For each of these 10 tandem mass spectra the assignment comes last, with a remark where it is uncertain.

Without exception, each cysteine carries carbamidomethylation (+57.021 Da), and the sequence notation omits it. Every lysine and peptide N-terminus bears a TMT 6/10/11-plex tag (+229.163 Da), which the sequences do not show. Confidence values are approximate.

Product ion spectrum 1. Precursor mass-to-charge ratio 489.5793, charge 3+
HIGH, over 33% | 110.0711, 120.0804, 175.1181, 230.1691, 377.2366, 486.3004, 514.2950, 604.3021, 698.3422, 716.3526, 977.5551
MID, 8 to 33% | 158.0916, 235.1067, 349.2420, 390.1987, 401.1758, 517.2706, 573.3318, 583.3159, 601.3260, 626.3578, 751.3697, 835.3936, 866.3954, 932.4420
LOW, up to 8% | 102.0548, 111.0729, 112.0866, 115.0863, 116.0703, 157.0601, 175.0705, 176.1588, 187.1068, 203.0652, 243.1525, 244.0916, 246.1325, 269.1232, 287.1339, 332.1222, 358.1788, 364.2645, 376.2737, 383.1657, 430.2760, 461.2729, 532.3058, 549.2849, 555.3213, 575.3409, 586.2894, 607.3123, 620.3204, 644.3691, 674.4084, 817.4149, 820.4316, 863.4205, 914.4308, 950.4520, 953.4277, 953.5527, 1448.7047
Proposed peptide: FHSDFSVNER
Posterior probability: 0.98
Formula: C62[13C]4H96N17[15N]O20 | Precursor mass error: +0.5 ppm | Explained intensity: 80% | Bonds covered: 7 of 9 | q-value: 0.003
Peak annotations: 175.1181 = y1 | 517.2706 = y4 | 604.3021 = y5 | 751.3697 = y6 | 866.3954 = y7 | 953.4277 = y8 | 377.2366 = b1 | 514.2950 = b2 | 601.3260 = b3 | 716.3526 = b4 | 863.4205 = b5 | 950.4520 = b6 | 158.0916 = y1-NH3 | 287.1339 = y2-NH3 | 401.1758 = y3-NH3 | 586.2894 = y5-H2O | 583.3159 = b3-H2O | 698.3422 = b4-H2O | 932.4420 = b6-H2O | 349.2420 = a1 | 486.3004 = a2 | 573.3318 = a3 | 175.0705 = internal-SD-CO | 187.1068 = internal-SV | 203.0652 = internal-SD | 235.1067 = internal-FS | 244.0916 = internal-NE | 102.0548 = imm. E | 110.0711 = imm. H | 112.0866 = imm. R-NH3 | 120.0804 = imm. F | 230.1691 = whole tag | 111.0729 = imm. H iso1

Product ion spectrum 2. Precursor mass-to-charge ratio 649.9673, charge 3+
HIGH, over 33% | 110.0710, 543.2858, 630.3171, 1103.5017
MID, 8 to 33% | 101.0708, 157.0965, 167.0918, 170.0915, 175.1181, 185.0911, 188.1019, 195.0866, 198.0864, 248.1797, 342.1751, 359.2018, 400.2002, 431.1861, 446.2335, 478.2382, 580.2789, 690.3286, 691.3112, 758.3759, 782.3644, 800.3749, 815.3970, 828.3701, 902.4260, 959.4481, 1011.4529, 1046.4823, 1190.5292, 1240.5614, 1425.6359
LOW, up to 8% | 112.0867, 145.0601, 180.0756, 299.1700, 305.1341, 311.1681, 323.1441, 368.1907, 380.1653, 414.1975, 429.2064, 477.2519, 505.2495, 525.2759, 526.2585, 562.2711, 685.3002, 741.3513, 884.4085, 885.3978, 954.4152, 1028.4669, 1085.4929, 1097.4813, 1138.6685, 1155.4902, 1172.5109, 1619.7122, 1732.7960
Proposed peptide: none found

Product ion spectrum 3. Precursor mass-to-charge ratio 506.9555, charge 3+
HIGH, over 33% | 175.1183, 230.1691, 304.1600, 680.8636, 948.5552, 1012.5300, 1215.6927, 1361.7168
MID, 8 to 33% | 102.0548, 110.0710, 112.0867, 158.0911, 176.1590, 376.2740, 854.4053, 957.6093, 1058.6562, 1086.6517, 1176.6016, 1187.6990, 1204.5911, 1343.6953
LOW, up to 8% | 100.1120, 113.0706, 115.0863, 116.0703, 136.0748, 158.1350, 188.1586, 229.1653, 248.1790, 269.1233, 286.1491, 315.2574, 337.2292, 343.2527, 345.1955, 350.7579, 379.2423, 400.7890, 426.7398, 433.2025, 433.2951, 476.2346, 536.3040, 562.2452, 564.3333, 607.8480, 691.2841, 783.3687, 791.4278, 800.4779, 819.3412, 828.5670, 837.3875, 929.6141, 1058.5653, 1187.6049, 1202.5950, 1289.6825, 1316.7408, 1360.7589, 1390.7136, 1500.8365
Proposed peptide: LKQEEEER
Posterior probability: 0.98
Formula: C59[13C]8H113N15[15N]2O22 | Precursor mass error: -0.6 ppm | Explained intensity: 43% | Bonds covered: 7 of 7 | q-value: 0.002
Peak annotations: 175.1183 = y1 | 304.1600 = y2 | 433.2025 = y3 | 562.2452 = y4 | 691.2841 = y5 | 819.3412 = y6 | 1176.6016 = y7 | 343.2527 = b1 | 350.7579 = b2++ | 828.5670 = b3 | 957.6093 = b4 | 1086.6517 = b5 | 1215.6927 = b6 | 158.0911 = y1-NH3 | 286.1491 = y2-H2O | 315.2574 = a1 | 929.6141 = a4 | 1058.6562 = a5 | 1187.6990 = a6 | 102.0548 = imm. E | 112.0867 = imm. R-NH3 | 230.1691 = whole tag

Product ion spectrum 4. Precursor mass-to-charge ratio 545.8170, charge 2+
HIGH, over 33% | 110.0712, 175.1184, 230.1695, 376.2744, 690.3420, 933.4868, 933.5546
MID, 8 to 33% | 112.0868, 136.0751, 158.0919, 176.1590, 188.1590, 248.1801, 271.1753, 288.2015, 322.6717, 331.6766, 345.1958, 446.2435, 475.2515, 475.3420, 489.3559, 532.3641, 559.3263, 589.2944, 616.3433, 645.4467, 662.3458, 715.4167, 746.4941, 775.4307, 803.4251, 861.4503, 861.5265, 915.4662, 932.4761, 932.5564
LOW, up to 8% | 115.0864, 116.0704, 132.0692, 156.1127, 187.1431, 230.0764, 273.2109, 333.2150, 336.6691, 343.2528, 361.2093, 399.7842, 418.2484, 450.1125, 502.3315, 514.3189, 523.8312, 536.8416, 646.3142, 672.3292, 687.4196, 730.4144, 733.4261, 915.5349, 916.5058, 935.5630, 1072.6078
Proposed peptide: MNNTIIR
Posterior probability: 0.85
Formula: C43[13C]4H84N13[15N]O13S | Precursor mass error: +2.5 ppm | Explained intensity: 36% | Bonds covered: 6 of 6 | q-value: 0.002
Peak annotations: 175.1184 = y1 | 288.2015 = y2 | 502.3315 = y4 | 730.4144 = y6 | 361.2093 = b1 | 475.2515 = b2 | 589.2944 = b3 | 690.3420 = b4 | 803.4251 = b5 | 916.5058 = b6 | 158.0919 = y1-NH3 | 271.1753 = y2-NH3 | 672.3292 = b4-H2O | 333.2150 = a1 | 662.3458 = a4 | 775.4307 = a5 | 112.0868 = imm. R-NH3 | 230.1695 = whole tag

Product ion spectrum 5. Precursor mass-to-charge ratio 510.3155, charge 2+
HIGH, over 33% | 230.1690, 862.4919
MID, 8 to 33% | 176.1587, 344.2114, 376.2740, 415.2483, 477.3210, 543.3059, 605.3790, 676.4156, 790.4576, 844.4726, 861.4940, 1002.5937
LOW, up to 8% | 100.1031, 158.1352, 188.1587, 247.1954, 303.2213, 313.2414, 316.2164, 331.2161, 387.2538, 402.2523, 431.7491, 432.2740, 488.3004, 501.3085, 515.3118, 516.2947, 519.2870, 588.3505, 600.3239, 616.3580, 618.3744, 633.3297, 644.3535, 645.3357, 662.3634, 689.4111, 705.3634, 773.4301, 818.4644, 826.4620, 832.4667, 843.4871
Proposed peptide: no reliable match

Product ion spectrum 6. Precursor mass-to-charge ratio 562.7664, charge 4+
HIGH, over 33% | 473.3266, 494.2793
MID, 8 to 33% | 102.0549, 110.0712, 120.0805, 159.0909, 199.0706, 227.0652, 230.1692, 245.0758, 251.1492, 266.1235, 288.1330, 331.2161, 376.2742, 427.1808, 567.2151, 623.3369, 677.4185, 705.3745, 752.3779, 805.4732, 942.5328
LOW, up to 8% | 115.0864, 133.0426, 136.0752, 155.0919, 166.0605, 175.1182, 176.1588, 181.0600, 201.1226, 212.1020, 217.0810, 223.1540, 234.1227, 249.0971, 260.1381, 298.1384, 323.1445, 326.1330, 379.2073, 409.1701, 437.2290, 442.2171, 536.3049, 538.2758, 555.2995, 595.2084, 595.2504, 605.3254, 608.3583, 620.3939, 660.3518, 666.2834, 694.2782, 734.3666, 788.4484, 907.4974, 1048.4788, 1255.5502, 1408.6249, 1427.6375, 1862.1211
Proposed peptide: no confident match

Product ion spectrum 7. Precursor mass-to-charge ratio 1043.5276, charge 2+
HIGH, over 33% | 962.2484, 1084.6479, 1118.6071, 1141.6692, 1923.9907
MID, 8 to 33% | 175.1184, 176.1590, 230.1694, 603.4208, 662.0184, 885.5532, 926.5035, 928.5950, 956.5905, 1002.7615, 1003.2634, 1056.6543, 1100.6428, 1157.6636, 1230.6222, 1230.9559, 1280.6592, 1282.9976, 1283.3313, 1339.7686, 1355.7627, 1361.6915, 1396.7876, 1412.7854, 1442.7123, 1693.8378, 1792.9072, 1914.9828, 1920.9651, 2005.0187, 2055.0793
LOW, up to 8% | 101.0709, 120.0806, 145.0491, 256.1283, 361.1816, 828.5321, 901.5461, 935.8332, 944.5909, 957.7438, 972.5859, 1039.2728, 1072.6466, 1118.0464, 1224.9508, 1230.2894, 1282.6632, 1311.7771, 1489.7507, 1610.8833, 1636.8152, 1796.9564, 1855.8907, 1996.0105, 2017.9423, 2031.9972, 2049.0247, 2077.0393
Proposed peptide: unassigned

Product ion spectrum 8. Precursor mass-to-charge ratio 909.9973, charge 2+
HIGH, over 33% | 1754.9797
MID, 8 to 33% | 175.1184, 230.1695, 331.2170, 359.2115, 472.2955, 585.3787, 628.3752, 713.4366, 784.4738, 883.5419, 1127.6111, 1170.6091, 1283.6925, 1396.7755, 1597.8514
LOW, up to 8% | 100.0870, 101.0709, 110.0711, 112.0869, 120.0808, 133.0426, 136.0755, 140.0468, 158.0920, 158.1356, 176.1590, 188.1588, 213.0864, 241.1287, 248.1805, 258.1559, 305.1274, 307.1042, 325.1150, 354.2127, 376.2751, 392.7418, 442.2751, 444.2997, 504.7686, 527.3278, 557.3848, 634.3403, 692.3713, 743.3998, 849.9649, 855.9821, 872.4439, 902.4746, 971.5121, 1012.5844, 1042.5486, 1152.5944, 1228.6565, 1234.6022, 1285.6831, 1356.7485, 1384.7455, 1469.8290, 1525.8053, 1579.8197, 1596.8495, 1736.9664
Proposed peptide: ELIQAVEDTGVIM[+15.9949]R
Posterior probability: 0.99
Formula: C75[13C]4H136N19[15N]O26S | Precursor mass error: +2.2 ppm | Explained intensity: 57% | Bonds covered: 12 of 13 | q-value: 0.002
Peak annotations: 175.1184 = y1 | 692.3713 = y6 | 1234.6022 = y11 | 359.2115 = b1 | 472.2955 = b2 | 585.3787 = b3 | 713.4366 = b4 | 784.4738 = b5 | 883.5419 = b6 | 1012.5844 = b7 | 1127.6111 = b8 | 1228.6565 = b9 | 1285.6831 = b10 | 1384.7455 = b11 | 158.0920 = y1-NH3 | 258.1559 = y2-CH4SO | 305.1274 = y2-NH3 | 527.3278 = y5-CH4SO | 628.3752 = y6-CH4SO | 743.3998 = y7-CH4SO | 872.4439 = y8-CH4SO | 971.5121 = y9-CH4SO | 1042.5486 = y10-CH4SO | 1170.6091 = y11-CH4SO | 1283.6925 = y12-CH4SO | 1396.7755 = y13-CH4SO | 331.2170 = a1 | 444.2997 = a2 | 557.3848 = a3 | 1356.7485 = a11 | 101.0709 = imm. Q | 112.0869 = imm. R-NH3 | 230.1695 = whole tag

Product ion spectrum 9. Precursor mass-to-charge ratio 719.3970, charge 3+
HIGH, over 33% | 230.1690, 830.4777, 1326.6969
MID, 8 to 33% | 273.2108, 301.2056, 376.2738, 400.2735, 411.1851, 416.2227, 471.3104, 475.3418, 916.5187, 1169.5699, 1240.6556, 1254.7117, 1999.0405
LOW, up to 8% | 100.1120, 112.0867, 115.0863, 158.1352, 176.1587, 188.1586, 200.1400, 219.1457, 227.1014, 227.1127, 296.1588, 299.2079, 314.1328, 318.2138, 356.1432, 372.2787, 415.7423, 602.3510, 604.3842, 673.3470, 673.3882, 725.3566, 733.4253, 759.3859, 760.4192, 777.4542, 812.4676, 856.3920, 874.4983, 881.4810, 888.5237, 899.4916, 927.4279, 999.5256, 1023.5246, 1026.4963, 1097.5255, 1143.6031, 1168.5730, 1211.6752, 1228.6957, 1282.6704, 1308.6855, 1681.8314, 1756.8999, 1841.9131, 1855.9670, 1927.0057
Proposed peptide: unknown

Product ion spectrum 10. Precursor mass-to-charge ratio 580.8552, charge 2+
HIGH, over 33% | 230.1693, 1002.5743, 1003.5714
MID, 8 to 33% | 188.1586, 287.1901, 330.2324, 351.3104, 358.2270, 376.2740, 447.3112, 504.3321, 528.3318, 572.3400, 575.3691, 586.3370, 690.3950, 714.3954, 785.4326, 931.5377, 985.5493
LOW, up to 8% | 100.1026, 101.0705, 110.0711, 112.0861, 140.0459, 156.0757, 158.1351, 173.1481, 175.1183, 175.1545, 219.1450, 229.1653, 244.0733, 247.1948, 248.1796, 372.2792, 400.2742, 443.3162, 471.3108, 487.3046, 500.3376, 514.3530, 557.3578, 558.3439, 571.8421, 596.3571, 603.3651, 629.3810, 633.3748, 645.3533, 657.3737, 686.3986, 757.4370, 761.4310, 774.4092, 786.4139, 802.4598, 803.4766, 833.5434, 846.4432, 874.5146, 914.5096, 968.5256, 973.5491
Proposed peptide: GAVAADAK
Posterior probability: 0.35
Peak annotations: 376.2740 = y1 | 447.3112 = y2 | 633.3748 = y4 | 803.4766 = y6 | 874.5146 = y7 | 287.1901 = b1 | 358.2270 = b2 | 528.3318 = b4 | 714.3954 = b6 | 785.4326 = b7 | 686.3986 = y5-H2O | 330.2324 = a2 | 500.3376 = a4 | 757.4370 = a7 | 571.8421 = precursor-H2O++ | 572.3400 = precursor-NH3++ | 230.1693 = whole tag

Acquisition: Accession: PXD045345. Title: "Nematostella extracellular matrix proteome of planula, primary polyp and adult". Source species: Nematostella vectensis. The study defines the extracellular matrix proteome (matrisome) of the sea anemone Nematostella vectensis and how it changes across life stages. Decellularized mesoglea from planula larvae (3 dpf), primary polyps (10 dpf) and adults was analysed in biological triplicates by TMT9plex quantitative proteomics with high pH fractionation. Proteins were cut into peptides with trypsin. Tandem mass spectra were obtained on Q Exactive.